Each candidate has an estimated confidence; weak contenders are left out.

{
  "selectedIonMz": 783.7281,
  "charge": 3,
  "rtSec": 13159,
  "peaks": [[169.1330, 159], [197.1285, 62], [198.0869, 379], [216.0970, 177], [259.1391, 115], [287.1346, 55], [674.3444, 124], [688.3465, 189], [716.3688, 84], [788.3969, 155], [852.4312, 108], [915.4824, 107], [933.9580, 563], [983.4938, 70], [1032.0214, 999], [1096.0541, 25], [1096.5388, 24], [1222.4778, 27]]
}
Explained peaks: 169.1330 is internal-PV-CO; 197.1285 is internal-PV; 198.0869 is b3-H2O; 216.0970 is b3; 259.1391 is a4; 287.1346 is b4; 674.3444 is y11++; 788.3969 is y13++; 852.4312 is y14++; 933.9580 is y15++; 983.4938 is y16++; 1032.0214 is y17++; 1096.0541 is y19++
Proposed sequence: ASGAPVYQLDLWMIGAEESRR
P(correct): 90%
Next best: n/a
Elemental formula: C103H161N29O32S
Error: +1.8 ppm
Protein match: Hydrogenobyrinate a,c-diamide synthase (cobB, A5W7R0)
Taxon: Pseudomonas putida
Observed mass: 2348.162 Da
Order not shown by the fragments: A1-S2, L9-D10, L11-R21

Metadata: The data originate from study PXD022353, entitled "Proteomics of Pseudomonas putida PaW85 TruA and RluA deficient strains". Taxon: Pseudomonas putida KT2440. The proteins underwent trypsin digestion. The data come from LTQ Orbitrap XL.